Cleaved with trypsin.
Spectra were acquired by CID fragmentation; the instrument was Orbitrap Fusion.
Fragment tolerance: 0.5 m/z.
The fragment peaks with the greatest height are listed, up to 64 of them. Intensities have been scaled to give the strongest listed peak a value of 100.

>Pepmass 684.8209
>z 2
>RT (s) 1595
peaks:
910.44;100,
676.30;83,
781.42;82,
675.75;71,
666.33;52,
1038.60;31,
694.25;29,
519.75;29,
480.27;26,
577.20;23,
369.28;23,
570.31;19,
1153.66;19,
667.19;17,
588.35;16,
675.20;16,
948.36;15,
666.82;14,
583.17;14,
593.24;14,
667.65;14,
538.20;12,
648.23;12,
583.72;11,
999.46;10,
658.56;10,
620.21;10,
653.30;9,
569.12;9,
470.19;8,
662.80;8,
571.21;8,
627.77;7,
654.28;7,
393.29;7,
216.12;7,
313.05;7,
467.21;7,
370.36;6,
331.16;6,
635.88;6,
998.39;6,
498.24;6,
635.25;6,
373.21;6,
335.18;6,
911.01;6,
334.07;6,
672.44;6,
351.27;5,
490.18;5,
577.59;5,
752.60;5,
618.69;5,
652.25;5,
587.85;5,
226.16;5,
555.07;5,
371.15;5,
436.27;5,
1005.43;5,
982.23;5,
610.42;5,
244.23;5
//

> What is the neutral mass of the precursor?
1367.627 Da; that is (m/z − 1.00728) times 2.

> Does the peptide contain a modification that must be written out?
None to report.

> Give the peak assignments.
393.29 -> y3; 480.27 -> y4; 593.24 -> y5; 694.25 -> y6; 781.42 -> y7; 910.44 -> y8; 1038.60 -> y9; 519.75 -> y9²⁺; 1153.66 -> y10; 577.20 -> y10²⁺; 216.12 -> b2; 331.16 -> b3; 588.35 -> b5; 675.20 -> b6; 313.05 -> b3-H2O; 570.31 -> b5-H2O; 675.75 -> prec-H2O²⁺

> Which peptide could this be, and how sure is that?
  NTDKESTLSSMR - 0.99

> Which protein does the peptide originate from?
RGS domain-containing protein (AB1Y20_011006, A0AB34ILD9), residues 105 to 116.

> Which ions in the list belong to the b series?
b2, b3, b5 and b6.